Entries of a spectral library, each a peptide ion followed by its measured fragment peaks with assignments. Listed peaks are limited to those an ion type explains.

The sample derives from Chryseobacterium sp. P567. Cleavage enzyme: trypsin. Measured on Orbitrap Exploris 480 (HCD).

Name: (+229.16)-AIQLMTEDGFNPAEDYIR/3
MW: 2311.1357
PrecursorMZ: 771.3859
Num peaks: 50
120.081 76 Imm-F
136.075 4 Imm-Y
141.102 9 internal-PA-CO
169.097 8 internal-PA
175.119 26 y1
177.102 9 internal-GF-CO
203.102 6 internal-TE-CO
205.097 4 internal-GF
213.087 4 internal-TE-H2O
215.085 6 internal-MT-H2O
230.170 6 tag ion
231.097 10 internal-TE
233.095 5 internal-MT
262.118 5 internal-FN
271.176 3 y2-NH3
288.203 6 y2
298.139 5 internal-PAE
301.207 13 b1
346.124 10 internal-TED
386.296 5 a2
413.166 8 internal-PAED
414.291 27 b2
432.216 17 y7^2
451.266 31 y3
514.355 6 a3
542.349 91 b3
566.293 19 y4
576.228 5 internal-PAEDY
627.439 11 a4
655.433 100 b4
677.325 5 y5-H2O
695.335 20 y5
758.478 5 a5
766.372 22 y6
786.473 48 b5
845.413 4 y7-H2O
846.403 5 y7-NH3
863.424 99 y7
869.510 9 b6-H2O
887.520 15 b6
960.443 6 y8-NH3
977.467 33 y8
1016.564 7 b7
1124.534 6 y9
1131.589 14 b8
1181.557 16 y10
1188.612 22 b9
1296.584 10 y11
1425.626 3 y12
1526.672 5 y13
Confidence: 99%

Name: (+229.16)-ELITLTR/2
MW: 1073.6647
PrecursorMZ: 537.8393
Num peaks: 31
112.087 9 Imm-R-NH3
158.092 23 y1-NH3
175.119 100 y1
187.144 5 internal-IT-CO
215.139 9 internal-IT
230.170 34 tag ion
259.140 34 y2-NH3
276.166 7 y2
328.223 3 internal-LIT
331.218 18 a1
359.213 43 b1
372.223 8 y3-NH3
389.250 5 y3
444.302 7 a2
472.297 48 b2
473.266 4 y4-NH3
490.298 15 y4
528.834 27 precursor-H2O^2
557.386 9 a3
585.380 61 b3
603.382 17 y5
658.432 4 a4
668.417 30 b4-H2O
686.428 92 b4
716.466 40 y6
771.518 8 a5
781.501 17 b5-H2O
799.511 38 b5
872.569 4 a6
882.548 5 b6-H2O
900.557 18 b6
Confidence: 99%

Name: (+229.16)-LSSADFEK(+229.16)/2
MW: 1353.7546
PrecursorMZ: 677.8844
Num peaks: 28
120.080 2 Imm-F
230.170 100 tag ion
315.259 26 a1
343.254 37 b1
376.275 35 y1
402.291 3 a2
412.274 2 b2-H2O
430.286 17 b2
487.307 1 y2-H2O
489.322 4 a3
499.307 3 b3-H2O
505.318 13 y2
517.318 12 b3
560.360 4 a4
588.355 9 b4
652.386 55 y3
668.878 16 precursor-H2O^2
703.381 65 b5
750.388 2 y4-NH3
767.413 15 y4
822.453 3 a6
838.449 11 y5
850.449 12 b6
925.480 17 y6
951.497 6 a7
979.491 22 b7
994.503 4 y7-H2O
1012.512 50 y7
Confidence: 99%

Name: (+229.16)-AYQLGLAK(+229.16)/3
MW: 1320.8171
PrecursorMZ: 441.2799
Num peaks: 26
136.076 6 Imm-Y
143.118 17 internal-LG-CO
157.133 3 internal-LA-CO
171.113 6 internal-LG
185.129 1 internal-LA
224.160 1 y2^2
230.170 24 tag ion
273.212 5 a1
301.207 18 b1
376.276 55 y1
436.276 7 a2
447.313 100 y2
464.270 44 b2
560.396 20 y3
564.334 15 a3
575.298 2 b3-NH3
592.329 91 b3
617.418 39 y4
677.418 4 a4
688.385 2 b4-NH3
705.412 13 b4
730.502 5 y5
745.408 7 b5-NH3
762.434 45 b5
847.524 1 a6
875.520 1 b6
Confidence: 99%

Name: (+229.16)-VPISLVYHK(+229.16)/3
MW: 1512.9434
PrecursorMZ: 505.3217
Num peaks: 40
110.071 43 Imm-H
136.076 61 Imm-Y
173.128 3 internal-IS-CO
183.149 5 internal-PI-CO
201.124 3 internal-IS
211.144 4 internal-PI
230.170 49 tag ion
257.171 83 y2^2
273.134 4 internal-YH-CO
280.166 3 internal-PIS-H2O
298.176 7 internal-PIS
301.129 11 internal-YH
301.244 18 a1
329.239 70 b1
330.189 4 y3-NH3^2
338.702 30 y3^2
376.276 100 y1
388.237 5 y4^2
411.260 6 internal-PISL
426.291 4 b2
488.295 4 y6^2
495.322 3 y2-H2O
510.329 3 internal-PISLV
511.380 4 a3
513.334 97 y2
539.375 26 b3
593.363 7 y8^2
598.413 5 a4
608.396 43 b4-H2O
626.407 93 b4
676.398 73 y3
711.496 15 a5
721.480 14 b5-H2O
739.491 77 b5
775.465 16 y4
810.563 4 a6
838.558 36 b6
888.549 3 y5
975.583 4 y6
1001.623 8 b7
Confidence: 99%

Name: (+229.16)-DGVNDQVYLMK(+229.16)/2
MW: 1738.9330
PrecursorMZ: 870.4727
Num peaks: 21
136.076 22 Imm-Y
230.170 100 tag ion
345.198 22 b1
376.276 34 y1
402.219 11 b2
473.293 13 a3
501.287 13 b3
507.316 24 y2
615.329 11 b4
620.398 11 y3
730.357 36 b5
783.465 17 y4
830.420 6 a6
858.415 25 b6
882.529 6 y5
883.537 7 y5 iso1
929.483 7 a7
957.474 22 b7
1010.587 7 y6
1120.541 11 b8
1233.630 8 b9
Confidence: 99%